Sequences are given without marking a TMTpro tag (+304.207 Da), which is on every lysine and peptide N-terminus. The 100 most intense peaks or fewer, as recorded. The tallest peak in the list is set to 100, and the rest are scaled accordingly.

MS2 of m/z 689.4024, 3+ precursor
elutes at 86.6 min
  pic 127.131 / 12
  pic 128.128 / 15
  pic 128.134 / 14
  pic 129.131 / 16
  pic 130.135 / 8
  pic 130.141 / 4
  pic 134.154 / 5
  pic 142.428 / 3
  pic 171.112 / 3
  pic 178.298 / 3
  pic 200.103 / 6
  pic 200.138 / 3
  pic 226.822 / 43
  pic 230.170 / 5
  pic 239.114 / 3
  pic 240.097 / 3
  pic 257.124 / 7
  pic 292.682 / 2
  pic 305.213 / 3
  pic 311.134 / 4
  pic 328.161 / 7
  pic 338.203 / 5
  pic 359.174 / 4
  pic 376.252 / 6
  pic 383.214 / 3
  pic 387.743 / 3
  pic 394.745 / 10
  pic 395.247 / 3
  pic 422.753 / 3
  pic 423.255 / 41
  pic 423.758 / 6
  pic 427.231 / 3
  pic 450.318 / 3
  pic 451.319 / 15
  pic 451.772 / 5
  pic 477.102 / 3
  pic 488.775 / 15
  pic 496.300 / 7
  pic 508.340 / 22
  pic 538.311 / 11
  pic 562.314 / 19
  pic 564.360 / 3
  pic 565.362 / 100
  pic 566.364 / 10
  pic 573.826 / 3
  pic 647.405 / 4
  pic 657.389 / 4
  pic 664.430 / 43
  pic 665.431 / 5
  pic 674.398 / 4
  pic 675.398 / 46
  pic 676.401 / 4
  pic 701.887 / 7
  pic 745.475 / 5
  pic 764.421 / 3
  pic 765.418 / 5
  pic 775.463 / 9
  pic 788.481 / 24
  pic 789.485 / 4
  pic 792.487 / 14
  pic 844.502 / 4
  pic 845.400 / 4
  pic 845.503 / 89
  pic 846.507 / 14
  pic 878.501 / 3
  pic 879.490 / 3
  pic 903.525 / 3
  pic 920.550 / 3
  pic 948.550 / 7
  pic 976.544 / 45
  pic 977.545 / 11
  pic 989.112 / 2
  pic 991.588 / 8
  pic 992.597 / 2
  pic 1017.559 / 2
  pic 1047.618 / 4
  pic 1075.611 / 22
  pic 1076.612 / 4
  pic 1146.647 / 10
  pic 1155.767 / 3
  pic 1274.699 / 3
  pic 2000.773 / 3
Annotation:
mz,ion
451.319,y1
508.340,y2
565.362,y3
664.430,y4
792.487,y5
920.550,y6
991.588,y7
496.300,y7^2
376.252,b1
562.314,b3
675.398,b4
788.481,b5
845.503,b6
976.544,b7
1075.611,b8
1146.647,b9
1274.699,b10
647.405,y4-17
775.463,y5-17
903.525,y6-17
657.389,b4-18
948.550,a7
1047.618,a8
171.112,IG internal
200.103,AQ internal
257.124,QQ internal
328.161,AQQ internal
359.174,GMVA internal
427.231,VAQQ internal
305.213,whole tag
127.131,reporter
128.128,reporter
128.134,reporter
129.131,reporter
130.135,reporter
130.141,reporter
134.154,reporter
566.364,y3 13C
665.431,y4 13C
676.401,b4 13C
789.485,b5 13C
846.507,b6 13C
977.545,b7 13C
992.597,y7 13C
1076.612,b8 13C
Possible peptides: {"AGELIGMVAQQVGGK": "high"}
Calculated mass: 2065.1851 Da
Matched intensity: 74%
Measured neutral mass: 2065.185 Da

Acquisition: The peptides come from proteins digested with trypsin. Spectra from Orbitrap Fusion Lumos.